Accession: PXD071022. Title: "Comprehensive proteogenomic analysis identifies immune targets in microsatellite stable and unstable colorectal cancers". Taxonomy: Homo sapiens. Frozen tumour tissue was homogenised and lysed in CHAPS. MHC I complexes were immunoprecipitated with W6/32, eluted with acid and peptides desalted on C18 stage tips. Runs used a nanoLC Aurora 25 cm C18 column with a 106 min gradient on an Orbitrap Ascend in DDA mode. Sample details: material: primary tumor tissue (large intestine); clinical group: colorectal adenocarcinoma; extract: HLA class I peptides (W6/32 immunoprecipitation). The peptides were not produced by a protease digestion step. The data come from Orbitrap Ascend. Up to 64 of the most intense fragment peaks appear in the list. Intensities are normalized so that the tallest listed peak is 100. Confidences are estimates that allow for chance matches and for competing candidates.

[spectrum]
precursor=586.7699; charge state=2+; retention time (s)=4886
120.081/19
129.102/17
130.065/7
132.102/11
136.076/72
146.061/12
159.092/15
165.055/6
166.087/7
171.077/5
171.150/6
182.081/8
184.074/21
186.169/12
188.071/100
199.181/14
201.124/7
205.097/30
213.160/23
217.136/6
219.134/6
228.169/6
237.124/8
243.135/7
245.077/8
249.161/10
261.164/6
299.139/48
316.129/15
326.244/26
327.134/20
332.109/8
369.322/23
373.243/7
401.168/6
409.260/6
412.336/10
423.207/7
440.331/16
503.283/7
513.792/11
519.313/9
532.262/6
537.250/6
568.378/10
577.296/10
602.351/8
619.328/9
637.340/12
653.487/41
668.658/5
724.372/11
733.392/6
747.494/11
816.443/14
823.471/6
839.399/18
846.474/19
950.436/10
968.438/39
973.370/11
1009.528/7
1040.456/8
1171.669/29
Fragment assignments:
ion	m/z
y1 +W	205.10
b3 +KYM	423.21
b5 +TI	637.34
b6 +S	724.37
b7 +D	839.40
b8 +E	968.44
y2-H2O	316.13
b5-H2O	619.33
b8-H2O	950.44
int(SDE)	332.11
imm(Y)	136.08
imm(W)	159.09
Likeliest peptide: KYMTISDEW (high)
PTMs: none | Formula: C53H77N11O17S | Precursor mass error: +2.8 ppm | Backbone bonds with an ion: 5 of 8 | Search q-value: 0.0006 | From protein: Eukaryotic translation initiation factor 3 subunit B (EIF3B, P55884) | Residues: 271-279 | Protein's organism: Homo sapiens | Neutral mass: 1171.525 Da | Residues the ladder does not order: K1-M3, T4-I5